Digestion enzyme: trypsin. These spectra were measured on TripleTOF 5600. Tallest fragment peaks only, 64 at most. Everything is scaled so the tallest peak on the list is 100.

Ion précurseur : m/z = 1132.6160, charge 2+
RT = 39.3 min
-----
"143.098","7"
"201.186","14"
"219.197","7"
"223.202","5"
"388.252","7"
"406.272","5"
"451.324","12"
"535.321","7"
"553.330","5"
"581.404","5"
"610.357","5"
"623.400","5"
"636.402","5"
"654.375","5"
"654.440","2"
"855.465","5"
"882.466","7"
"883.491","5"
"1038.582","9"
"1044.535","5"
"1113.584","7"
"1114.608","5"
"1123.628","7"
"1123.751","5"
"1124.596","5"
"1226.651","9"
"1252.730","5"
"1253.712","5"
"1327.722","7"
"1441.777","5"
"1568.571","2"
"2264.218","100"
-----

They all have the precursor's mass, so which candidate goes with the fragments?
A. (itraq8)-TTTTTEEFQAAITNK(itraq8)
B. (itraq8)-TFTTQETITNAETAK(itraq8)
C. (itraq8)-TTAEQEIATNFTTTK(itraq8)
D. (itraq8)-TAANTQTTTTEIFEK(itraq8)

B - (itraq8)-TFTTQETITNAETAK(itraq8).

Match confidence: secure, 99%
Matched peaks: 451.324 -> y(1)+ +K(itraq8), 623.400 -> y(3)+ +TA, 1038.582 -> y(7)+, 1252.730 -> y(9)+ +TI, 553.330 -> b(2)+ +(itraq8)-TF, 654.375 -> b(3)+ +T, 883.491 -> b(5)+ +TQ, 1113.584 -> b(7)+ +ET, 1226.651 -> b(8)+ +I, 1327.722 -> b(9)+ +T, 1441.777 -> b(10)+ +N, 535.321 -> b(2)-H2O+, 1123.628 -> p-H2O++